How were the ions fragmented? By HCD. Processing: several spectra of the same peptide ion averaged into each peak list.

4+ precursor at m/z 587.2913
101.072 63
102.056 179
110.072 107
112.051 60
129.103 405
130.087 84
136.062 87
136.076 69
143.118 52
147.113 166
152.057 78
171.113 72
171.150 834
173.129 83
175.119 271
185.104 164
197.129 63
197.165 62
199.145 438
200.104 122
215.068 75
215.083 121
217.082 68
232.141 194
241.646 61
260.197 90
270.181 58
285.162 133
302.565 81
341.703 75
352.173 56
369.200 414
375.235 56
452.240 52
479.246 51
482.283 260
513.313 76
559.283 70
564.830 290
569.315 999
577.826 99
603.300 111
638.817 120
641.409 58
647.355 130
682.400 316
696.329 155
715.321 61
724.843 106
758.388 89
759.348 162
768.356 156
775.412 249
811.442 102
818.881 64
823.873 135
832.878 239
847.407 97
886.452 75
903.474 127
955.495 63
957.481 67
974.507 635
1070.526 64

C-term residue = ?
It is arginine (R).

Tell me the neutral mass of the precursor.
It is 2345.136 Da, since (m/z − 1.00728) × 4 gives that value.

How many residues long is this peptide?
A total of 21 residues.

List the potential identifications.
#1 KLNDDRQYTAADGSEISLHGR 99%

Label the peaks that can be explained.
- 101.072: Imm-Q
- 102.056: Imm-E
- 110.072: Imm-H
- 136.076: Imm-Y
- 175.119: y1
- 185.104: y3(2+)
- 217.082: int(SE)
- 232.141: y2
- 241.646: y4(2+)
- 285.162: y5(2+)
- 341.703: y6(2+)
- 352.173: y3-NH3
- 369.200: y3
- 482.283: y4
- 569.315: y5
- 603.300: b10(2+)
- 638.817: b11(2+)
- 682.400: y6
- 696.329: b12(2+)
- 724.843: b13(2+)
- 759.348: b14-H2O(2+)
- 768.356: b14(2+)
- 811.442: y7
- 823.873: b15-H2O(2+)
- 832.878: b15(2+)
- 955.495: y9
- 1070.526: y10

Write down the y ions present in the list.
y1, y2, y3, y4, y5, y6, y7, y9 and y10.